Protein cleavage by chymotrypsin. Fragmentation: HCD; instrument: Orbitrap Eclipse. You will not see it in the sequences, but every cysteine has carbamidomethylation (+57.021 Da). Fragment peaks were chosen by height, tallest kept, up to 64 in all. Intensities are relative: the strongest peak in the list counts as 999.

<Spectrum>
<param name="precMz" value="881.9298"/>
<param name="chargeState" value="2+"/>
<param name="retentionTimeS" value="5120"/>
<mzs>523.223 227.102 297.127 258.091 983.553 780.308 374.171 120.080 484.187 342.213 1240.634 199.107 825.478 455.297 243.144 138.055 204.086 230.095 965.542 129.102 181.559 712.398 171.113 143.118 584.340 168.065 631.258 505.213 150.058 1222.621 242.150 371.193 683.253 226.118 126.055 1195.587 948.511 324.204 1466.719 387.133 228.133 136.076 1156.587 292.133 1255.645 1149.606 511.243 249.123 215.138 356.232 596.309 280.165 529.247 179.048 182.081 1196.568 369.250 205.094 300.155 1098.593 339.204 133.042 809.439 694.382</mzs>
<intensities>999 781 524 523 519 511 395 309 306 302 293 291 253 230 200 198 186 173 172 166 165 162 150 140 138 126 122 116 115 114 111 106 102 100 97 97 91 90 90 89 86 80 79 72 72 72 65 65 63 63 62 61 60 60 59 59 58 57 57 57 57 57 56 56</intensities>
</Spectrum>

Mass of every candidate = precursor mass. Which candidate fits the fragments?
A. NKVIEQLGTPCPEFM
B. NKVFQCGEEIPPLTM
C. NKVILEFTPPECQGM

The peptide is NKVIEQLGTPCPEFM (A). The b and y ion matches total 14 for A, 3 for B and 4 for C.

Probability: 99%
Fragment annotation: 120.08 [Imm-F]; 133.04 [Imm-C(cam)]; 143.12 [int(LG-CO)]; 150.06 [y1]; 171.11 [int(LG)]; 199.11 [int(TP)]; 226.12 [b2-NH3]; 227.10 [int(PE)]; 230.10 [int(PC-CO)]; 242.15 [int(QL)]; 243.14 [b2]; 258.09 [int(PC)]; 297.13 [y2]; 324.20 [b3-H2O]; 342.21 [b3]; 371.19 [int(IEQ)]; 374.17 [int(PEF)]; 387.13 [int(CPE)]; 455.30 [b4]; 484.19 [int(PCPE)]; 505.21 [y4-H2O]; 523.22 [y4]; 584.34 [b5]; 631.26 [int(PCPEF)]; 683.25 [y5]; 694.38 [b6-H2O]; 712.40 [b6]; 780.31 [y6]; 825.48 [b7]; 965.54 [b9-H2O]; 983.55 [b9]; 1222.62 [b11-H2O]; 1240.63 [b11]; 1466.72 [b13]